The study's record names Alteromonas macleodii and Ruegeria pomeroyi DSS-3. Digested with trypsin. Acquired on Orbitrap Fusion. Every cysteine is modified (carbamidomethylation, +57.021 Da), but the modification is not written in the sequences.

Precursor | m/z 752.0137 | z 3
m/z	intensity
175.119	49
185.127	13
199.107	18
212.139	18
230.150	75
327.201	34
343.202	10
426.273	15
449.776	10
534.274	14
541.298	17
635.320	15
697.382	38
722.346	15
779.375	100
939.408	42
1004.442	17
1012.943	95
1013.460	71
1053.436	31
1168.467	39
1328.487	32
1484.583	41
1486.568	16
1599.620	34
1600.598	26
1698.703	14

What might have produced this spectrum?
TKPTKVDGVCDNCGSTEMVR
Match probability: 0.99
Alternative assignments: nothing close

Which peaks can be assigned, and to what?
175.119 is y1, 534.274 is y4, 635.320 is y5, 722.346 is y6, 779.375 is y7, 939.408 is y8, 1053.436 is y9, 1168.467 is y10, 1328.487 is y11, 1484.583 is y13, 1599.620 is y14, 1698.703 is y15, 1012.943 is y18++, 230.150 is b2, 327.201 is b3, 1004.442 is y18-NH3++, 212.139 is b2-H2O, 199.107 is int PT, 426.273 is int PTKV, 541.298 is int PTKVD

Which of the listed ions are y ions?
y1, y4, y5, y6, y7, y8, y9, y10, y11, y13, y14, y15 and y18.

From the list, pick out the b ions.
b2 and b3.